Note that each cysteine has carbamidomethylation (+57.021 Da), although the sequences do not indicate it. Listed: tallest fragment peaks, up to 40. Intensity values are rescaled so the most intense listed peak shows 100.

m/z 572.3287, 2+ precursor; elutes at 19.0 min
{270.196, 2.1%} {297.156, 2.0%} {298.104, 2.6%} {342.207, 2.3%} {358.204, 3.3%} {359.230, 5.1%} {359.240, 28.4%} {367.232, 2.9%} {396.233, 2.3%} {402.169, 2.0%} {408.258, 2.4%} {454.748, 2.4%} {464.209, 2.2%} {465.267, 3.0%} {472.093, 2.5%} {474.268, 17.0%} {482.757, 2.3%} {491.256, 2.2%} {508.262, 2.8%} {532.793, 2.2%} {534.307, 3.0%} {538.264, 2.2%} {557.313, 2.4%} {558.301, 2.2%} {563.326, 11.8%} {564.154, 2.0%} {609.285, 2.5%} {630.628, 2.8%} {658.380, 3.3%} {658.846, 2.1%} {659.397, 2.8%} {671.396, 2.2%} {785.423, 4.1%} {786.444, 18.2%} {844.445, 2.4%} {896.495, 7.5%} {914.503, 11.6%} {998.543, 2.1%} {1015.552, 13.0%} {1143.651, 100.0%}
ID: KTQGAAIN[Deamidated]ALR (99%)
PTMs: deamidation on N8; Formula: C48H86N16O16; Explained intensity: 74%; Backbone bonds with an ion: 7 of 10; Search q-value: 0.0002; Organism: Caulobacter vibrioides; Stretches of unproven order: G4-A5, A9-R11
What each peak is: 1143.65 (parent), 359.24 (y3), 786.44 (y8), 474.27 (y4), 1015.55 (y10), 563.33 (parent-H2O^2+), 914.50 (y9), 785.42 (b8), 658.38 (y6), 358.20 (b3), 557.31 (b6), 998.54 (y10-NH3)

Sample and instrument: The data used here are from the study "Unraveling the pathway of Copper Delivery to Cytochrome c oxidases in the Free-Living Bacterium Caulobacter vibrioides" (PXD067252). This one is from Caulobacter vibrioides NA1000. Proteolysis: trypsin. Analysis was carried out on timsTOF Pro.